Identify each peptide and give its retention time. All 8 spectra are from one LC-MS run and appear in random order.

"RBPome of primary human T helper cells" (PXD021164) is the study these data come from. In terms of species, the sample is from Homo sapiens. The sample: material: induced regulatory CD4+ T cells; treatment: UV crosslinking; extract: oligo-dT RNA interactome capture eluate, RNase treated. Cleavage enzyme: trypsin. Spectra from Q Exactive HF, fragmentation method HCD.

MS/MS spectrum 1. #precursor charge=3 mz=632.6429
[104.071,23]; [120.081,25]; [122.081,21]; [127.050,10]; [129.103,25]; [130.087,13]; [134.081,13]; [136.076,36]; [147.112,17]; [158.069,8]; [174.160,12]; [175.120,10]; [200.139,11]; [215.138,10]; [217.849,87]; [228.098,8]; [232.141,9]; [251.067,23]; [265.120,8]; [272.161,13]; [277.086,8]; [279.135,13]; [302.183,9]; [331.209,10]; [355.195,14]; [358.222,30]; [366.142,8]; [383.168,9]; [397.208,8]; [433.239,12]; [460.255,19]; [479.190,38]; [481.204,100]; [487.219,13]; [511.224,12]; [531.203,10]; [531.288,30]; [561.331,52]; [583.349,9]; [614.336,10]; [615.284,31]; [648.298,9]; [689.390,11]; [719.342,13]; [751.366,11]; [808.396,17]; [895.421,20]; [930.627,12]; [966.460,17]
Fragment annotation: y1 +R at 175.120, y2 +G at 232.141, y3 +V at 331.209, y4 +E at 460.255, y5 +A at 531.288, y7 +GY at 751.366, y8 +G at 808.396, y9 +S at 895.421, y10 +A at 966.460, b3 +TGL at 272.161, b6 +TPL at 583.349, y13-H2O^2 at 648.298, b4-H2O at 355.195, imm(Y) at 136.076
Possible identities: {"TGLTPLM(ox)EAASGGYAEVGR": "near certain, 99%"}
RT (min): 94.4

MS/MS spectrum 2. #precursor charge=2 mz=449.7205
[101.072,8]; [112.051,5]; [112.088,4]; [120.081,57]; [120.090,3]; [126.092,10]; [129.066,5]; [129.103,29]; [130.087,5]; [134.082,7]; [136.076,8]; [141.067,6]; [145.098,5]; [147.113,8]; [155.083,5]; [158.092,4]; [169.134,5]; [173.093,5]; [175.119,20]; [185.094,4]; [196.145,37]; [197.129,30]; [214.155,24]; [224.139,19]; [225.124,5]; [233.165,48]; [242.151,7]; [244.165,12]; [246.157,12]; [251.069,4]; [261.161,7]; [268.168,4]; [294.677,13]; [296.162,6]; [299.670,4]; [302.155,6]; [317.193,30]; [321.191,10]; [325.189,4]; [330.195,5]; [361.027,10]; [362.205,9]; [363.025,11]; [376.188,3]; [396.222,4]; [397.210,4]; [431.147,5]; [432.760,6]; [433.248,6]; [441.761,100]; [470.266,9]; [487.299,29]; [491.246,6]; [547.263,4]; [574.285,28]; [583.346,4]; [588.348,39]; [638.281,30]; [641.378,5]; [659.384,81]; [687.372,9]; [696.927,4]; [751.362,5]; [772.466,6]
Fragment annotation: y1 +K at 147.113, y4 +SGA at 362.205, y5 +E at 491.246, y6 +M(ox) at 638.281, y7 +I at 751.362, y7^2 at 376.188, b2 +FI at 261.161, y1-H2O at 129.103, y1-NH3 at 130.087, y4-NH3^2 at 173.093, y6-CH4SO at 574.285, y7-CH4SO at 687.372, a2 at 233.165, imm(F) at 120.081
Possible identities: {"FIM(ox)ESGAK": "near certain, 99%"}
RT (min): 31.4

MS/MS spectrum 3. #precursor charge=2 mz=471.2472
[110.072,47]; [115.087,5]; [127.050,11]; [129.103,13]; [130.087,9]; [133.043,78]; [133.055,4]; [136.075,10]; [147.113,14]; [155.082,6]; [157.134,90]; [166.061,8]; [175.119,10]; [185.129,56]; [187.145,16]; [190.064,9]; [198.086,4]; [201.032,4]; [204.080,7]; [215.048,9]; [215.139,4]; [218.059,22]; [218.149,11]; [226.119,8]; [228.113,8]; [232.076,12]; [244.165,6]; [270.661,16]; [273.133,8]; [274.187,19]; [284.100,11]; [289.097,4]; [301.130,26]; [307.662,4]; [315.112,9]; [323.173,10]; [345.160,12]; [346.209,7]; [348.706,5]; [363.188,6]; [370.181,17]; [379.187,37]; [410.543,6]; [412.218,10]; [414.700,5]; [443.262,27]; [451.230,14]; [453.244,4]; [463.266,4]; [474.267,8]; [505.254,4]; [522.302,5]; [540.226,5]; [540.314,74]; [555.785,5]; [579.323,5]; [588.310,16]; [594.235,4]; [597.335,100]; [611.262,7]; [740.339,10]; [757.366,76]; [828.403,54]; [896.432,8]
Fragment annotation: y1 +K at 147.113, y2 +A at 218.149, y3 +Q at 346.209, y4 +P at 443.262, y5 +P at 540.314, y5^2 at 270.661, y6 +G at 597.335, y7 +C(cam) at 757.366, y7^2 at 379.187, y8 +A at 828.403, b2 +IA at 185.129, b3 +C(cam) at 345.160, y1-H2O at 129.103, y1-NH3 at 130.087, y7-NH3 at 740.339, a2 at 157.134, internal GP at 155.082, internal C(cam)G-CO at 190.064, internal AC(cam)-CO at 204.080, internal C(cam)G at 218.059, internal PQ at 226.119, internal AC(cam) at 232.076, internal AC(cam)G at 289.097, internal C(cam)GP at 315.112, internal PPQ at 323.173, imm(C(cam)) at 133.043
Possible identities: {"IAC(cam)GPPQAK": "near certain, 99%"}
RT (min): 29.3

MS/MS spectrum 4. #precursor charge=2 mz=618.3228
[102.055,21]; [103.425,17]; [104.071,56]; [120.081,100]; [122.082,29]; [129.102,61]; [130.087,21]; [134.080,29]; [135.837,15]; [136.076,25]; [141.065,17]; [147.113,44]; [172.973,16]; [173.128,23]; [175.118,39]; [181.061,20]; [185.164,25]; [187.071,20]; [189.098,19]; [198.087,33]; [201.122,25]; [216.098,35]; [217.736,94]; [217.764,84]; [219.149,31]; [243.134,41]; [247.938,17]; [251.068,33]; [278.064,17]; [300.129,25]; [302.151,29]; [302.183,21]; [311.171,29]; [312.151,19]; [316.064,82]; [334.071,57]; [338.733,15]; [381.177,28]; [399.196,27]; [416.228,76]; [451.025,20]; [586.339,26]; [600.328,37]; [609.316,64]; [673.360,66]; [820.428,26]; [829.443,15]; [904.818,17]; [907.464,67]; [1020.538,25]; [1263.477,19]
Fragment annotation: y1 +R at 175.118, y4 +PSG at 416.228, y6 +GL at 586.339, y7 +S at 673.360, y9 +SF at 907.464, y10 +I at 1020.538, b2 +QS at 216.098, b8 at 820.428, y3-NH3 at 302.151, y4-NH3 at 399.196, b2-H2O at 198.087, b3-H2O at 311.171, b3-NH3 at 312.151, precursor-H2O^2 at 609.316, imm(F) at 120.081
Possible identities: {"QSISFSGLPSGR": "near certain, 99%"}
RT (min): 79.1

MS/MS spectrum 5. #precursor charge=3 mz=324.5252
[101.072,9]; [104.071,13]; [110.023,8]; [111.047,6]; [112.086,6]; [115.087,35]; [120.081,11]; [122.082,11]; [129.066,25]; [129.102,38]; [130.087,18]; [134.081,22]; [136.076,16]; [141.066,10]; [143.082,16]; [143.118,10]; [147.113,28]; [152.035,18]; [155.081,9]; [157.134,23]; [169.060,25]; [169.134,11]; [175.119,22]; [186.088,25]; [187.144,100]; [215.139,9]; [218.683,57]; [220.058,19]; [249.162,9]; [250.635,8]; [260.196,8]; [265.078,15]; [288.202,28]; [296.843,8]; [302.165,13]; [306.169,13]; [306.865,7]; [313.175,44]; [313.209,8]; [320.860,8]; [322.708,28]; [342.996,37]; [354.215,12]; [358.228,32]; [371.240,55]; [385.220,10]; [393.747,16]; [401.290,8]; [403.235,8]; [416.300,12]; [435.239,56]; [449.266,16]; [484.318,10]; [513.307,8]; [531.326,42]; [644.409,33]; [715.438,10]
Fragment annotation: y1 +K at 147.113, y2 +L at 260.196, y3 +R at 416.300, y4 +D at 531.326, y5 +L at 644.409, y5^2 at 322.708, y6 +A at 715.438, y6^2 at 358.228, y7^2 +A at 393.747, b2 +GQ at 186.088, y1-H2O at 129.102, y1-NH3 at 130.087, y4-H2O at 513.307, y8-NH3^2 at 449.266, b2-NH3 at 169.060, internal LDR at 385.220, imm(Q) at 101.072, imm(R-NH3) at 112.086
Possible identities: {"GQAALDRLK": "near certain, 99%"}
RT (min): 39.2

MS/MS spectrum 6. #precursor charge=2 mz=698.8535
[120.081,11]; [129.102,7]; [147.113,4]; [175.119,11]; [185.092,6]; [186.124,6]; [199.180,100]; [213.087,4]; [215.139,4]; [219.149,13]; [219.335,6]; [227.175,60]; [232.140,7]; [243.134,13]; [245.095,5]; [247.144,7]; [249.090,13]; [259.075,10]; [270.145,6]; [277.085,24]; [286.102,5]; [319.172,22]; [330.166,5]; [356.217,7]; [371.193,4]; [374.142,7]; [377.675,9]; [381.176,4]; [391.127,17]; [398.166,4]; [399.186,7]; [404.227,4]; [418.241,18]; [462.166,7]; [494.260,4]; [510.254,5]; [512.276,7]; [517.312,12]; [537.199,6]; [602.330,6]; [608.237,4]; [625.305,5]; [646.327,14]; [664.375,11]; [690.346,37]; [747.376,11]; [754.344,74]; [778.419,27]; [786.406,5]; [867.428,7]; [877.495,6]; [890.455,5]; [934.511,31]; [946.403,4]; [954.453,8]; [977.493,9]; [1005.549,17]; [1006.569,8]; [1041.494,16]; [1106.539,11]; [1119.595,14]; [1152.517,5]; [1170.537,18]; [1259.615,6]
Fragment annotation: y1 +K at 147.113, y4 +EYA at 510.254, y6 +PM(ox) at 754.344, y6^2 at 377.675, y7 +I at 867.428, y8 +S at 954.453, y9 +S at 1041.494, y10 +E at 1170.537, b2 +IL at 227.175, b3 +E at 356.217, y1-H2O at 129.102, y8-CH4SO at 890.455, y9-CH4SO at 977.493, y10-CH4SO at 1106.539, y10-H2O at 1152.517, b5-H2O at 512.276, a2 at 199.180, precursor-NH3^2 at 690.346, internal LE-CO at 215.139, internal LE at 243.134, internal PM(ox) at 245.095, internal LES at 330.166, internal PM(ox)EY at 537.199, internal PM(ox)EYA at 608.237
Possible identities: {"ILESSIPM(ox)EYAK": "near certain, 99%"}
Looks chimeric with: M(ox)ENAGVNFVVSGR (2+), giving y1 at 175.119, y2 at 232.140, b2 at 277.085, y3 at 319.172, b3 at 391.127, y4 at 418.241, b4 at 462.166, y5 at 517.312, y6 at 664.375, y7 at 778.419, y9 at 934.511, y10 at 1005.549, y11 at 1119.595
RT (min): 71.3

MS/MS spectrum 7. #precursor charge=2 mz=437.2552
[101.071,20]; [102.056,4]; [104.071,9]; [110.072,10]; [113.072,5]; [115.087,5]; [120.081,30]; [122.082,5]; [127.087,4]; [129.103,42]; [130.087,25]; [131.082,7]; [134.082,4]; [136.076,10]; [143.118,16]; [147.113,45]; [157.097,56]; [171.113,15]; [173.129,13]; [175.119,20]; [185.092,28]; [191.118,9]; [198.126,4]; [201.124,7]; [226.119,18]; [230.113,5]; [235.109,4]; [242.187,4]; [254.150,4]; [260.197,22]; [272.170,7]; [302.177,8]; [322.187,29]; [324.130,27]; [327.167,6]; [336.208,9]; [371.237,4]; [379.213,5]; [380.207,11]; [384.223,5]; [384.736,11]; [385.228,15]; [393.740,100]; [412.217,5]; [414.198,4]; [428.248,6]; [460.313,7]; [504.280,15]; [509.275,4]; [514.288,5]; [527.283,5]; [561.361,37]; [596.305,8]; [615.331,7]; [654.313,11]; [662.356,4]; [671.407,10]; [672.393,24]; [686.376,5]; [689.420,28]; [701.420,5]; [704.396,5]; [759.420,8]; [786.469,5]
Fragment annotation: y1 +K at 147.113, y2 +L at 260.197, y4 +SI at 460.313, y5 +T at 561.361, y6 +Q at 689.420, y7 +P at 786.469, y7^2 at 393.740, b2 +SP at 185.092, b4 +QT at 414.198, y1-H2O at 129.103, y1-NH3 at 130.087, y2-H2O at 242.187, y6-H2O at 671.407, y6-NH3 at 672.393, y6-H2O^2 at 336.208, y7-H2O^2 at 384.736, y7-NH3^2 at 385.228, b6-H2O at 596.305, a2 at 157.097, precursor-H2O^2 at 428.248, internal SI-CO at 173.129, internal PQ-CO at 198.126, internal SI at 201.124, internal PQ at 226.119, internal QT at 230.113, internal PQT at 327.167, internal PQTSI at 527.283, imm(Q) at 101.071
Possible identities: {"SPQTSILK": "near certain, 99%"}
RT (min): 44.0

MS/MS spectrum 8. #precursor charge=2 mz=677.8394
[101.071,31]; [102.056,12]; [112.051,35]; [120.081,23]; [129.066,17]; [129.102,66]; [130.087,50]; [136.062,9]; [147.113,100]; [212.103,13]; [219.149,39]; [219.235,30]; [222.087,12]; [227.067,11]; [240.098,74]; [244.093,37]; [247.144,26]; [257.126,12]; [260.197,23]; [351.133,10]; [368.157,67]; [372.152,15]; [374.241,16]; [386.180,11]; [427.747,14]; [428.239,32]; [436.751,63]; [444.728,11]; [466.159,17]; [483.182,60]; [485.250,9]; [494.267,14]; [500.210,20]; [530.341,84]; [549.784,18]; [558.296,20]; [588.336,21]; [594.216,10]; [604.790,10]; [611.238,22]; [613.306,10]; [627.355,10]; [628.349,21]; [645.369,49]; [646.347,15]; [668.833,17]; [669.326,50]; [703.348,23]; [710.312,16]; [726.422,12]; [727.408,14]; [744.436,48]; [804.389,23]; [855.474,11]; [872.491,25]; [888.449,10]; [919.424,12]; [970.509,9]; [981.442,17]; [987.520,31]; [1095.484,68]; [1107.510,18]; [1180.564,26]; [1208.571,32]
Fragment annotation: y1 +K at 147.113, y2 +I at 260.197, y3 +N at 374.241, y4 +R at 530.341, y5 +D at 645.369, y6 +V at 744.436, y7 +Q at 872.491, y7^2 at 436.751, y8 +D at 987.520, y8^2 at 494.267, y9^2 +Q at 558.296, b2 +(pyro)-QQ at 240.098, b3 +Q at 368.157, b4 +D at 483.182, b5 +Q at 611.238, b6 +V at 710.312, b8 +DR at 981.442, b9 +N at 1095.484, b10 +I at 1208.571, b10^2 at 604.790, y1-H2O at 129.102, y1-NH3 at 130.087, y5-H2O at 627.355, y5-NH3 at 628.349, y6-H2O at 726.422, y6-NH3 at 727.408, y7-NH3 at 855.474, y7-H2O^2 at 427.747, y7-NH3^2 at 428.239, y8-NH3 at 970.509, y9-NH3^2 at 549.784, b2-H2O at 222.087, b3-NH3 at 351.133, b4-NH3 at 466.159, b5-NH3 at 594.216, a2 at 212.103, precursor-H2O^2 at 668.833, precursor-NH3^2 at 669.326, internal QD at 244.093, internal QQ at 257.126, internal QQD at 372.152, internal DRN at 386.180, internal VDRN at 485.250, internal QQDQ at 500.210, imm(Q) at 101.071
Possible identities: {"(pyro)-QQQDQVDRNIK": "near certain, 99%"}
RT (min): 39.7